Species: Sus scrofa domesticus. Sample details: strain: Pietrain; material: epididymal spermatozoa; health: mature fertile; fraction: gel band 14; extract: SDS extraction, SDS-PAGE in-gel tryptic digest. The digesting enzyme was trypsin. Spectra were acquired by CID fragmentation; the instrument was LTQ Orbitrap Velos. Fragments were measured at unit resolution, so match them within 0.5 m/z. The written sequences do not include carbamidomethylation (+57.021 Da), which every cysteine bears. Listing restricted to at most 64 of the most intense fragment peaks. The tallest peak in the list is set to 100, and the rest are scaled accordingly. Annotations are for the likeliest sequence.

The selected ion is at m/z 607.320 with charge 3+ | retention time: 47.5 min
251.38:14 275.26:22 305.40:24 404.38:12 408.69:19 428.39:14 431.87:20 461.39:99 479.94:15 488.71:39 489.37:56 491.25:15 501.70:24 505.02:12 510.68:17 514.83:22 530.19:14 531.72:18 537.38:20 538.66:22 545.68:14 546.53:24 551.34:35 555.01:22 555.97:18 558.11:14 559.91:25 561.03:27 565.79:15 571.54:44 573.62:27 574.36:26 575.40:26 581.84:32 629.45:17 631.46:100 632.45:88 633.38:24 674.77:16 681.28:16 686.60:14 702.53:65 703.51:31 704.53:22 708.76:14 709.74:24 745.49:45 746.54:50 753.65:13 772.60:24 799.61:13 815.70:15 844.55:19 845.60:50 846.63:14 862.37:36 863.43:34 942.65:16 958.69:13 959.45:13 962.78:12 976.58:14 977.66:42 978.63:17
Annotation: 305.40 [y3]; 404.38 [y4]; 431.87 [y9++]; 461.39 [y5]; 479.94 [b9++ or y10-H2O++]; 488.71 [y10++]; 538.66 [y11++]; 559.91 [b10++]; 631.46 [y7]; 681.28 [y14++]; 702.53 [y8]; 703.51 [y8 isotope]; 745.49 [b7]; 844.55 [b8]; 958.69 [b9]; 976.58 [y10]
Best hit: FGRVDVAVNCAGIGVASK [0.99]
Modified residues: only the fixed ones
Molecular formula: C78H130N24O24S
Calculated mass: 1818.9411 Da
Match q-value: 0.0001
Observed mass: 1818.938 Da